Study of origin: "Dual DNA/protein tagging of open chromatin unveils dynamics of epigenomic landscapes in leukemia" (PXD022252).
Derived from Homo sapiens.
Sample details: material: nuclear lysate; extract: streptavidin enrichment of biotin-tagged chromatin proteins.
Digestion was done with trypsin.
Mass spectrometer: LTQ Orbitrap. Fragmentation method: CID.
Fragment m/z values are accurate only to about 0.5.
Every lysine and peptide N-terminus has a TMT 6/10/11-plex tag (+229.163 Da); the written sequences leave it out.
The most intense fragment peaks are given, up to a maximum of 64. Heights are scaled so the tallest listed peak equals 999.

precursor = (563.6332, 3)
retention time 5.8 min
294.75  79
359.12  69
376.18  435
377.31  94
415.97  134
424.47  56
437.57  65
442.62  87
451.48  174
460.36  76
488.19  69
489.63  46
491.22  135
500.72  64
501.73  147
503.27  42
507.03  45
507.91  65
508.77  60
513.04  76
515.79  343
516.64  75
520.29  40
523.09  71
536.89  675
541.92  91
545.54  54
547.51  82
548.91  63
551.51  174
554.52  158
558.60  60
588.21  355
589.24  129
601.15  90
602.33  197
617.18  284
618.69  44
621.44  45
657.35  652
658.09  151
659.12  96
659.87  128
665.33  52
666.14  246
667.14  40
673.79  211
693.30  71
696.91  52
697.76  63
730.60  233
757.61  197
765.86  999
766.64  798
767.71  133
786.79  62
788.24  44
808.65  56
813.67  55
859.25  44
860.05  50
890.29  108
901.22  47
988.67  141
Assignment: EEEGRAEAPDK
How sure: almost certain, 99%
Elemental formula: C65[13C]8H119N17[15N]2O26; Monoisotopic mass: 1687.8783 Da; Share of listed intensity explained: 41%; Backbone bonds with an ion: 9 of 10; Source protein: Microtubule-associated protein 1A (MAP1A, P78559); Position in protein: 1917-1927; Order taken from the database: G4-R5
Assigned peaks: b1 359.12; y1 376.18; y1 isotope 377.31; b5++ 415.97; b6-NH3++ or b6-H2O++ 442.62; b6++ 451.48; b2 488.19; y2 491.22; b7++ 515.79; y8++ 536.89; b8++ 551.51; y3 588.21; y9++ 601.15; b3 617.18; b10++ 657.35; y10++ 666.14